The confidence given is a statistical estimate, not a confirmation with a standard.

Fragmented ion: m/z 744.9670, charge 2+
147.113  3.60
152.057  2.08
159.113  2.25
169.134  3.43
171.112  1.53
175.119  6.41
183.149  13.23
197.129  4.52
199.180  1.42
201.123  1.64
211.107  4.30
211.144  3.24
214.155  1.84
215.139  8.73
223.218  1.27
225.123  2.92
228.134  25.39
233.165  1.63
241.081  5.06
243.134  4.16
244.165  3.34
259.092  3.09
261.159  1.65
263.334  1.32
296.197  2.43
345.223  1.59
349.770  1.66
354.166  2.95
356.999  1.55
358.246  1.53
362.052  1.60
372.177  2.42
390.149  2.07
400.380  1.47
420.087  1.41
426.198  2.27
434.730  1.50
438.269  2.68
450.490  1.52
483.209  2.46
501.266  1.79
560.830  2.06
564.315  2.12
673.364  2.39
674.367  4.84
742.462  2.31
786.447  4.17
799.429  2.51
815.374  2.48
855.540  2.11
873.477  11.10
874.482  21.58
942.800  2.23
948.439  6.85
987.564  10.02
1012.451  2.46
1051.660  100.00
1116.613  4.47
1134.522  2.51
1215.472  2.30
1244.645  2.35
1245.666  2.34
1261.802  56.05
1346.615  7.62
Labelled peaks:
ion	m/z
y(1)	147.11
y(2)	244.17
y(7)	742.46
y(8)	855.54
y(10)	1051.66
y(12)	1261.80
b(2)	228.13
b(4)	438.27
b(2)-NH3	211.11
int(PV-CO)	169.13
int(PI-CO)	183.15
int(PV)	197.13
int(PI)	211.14
Leading candidate: VQPIPVLVSGVRPK
Assignment confidence: 0.90
PTMs: none | Share of listed intensity explained: 56% | Measured neutral mass: 1487.919 Da

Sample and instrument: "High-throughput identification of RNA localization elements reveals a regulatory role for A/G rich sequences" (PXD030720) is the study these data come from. Species of origin: Mus musculus. The sample: material: RNA pull-down eluate from differentiated neuronal cell lysate; extract: desthiobiotinylated RNA affinity purification. Digestion: trypsin. What were the spectra measured on? Q Exactive HF. The software merged each recognised isotope cluster into one peak at charge 1.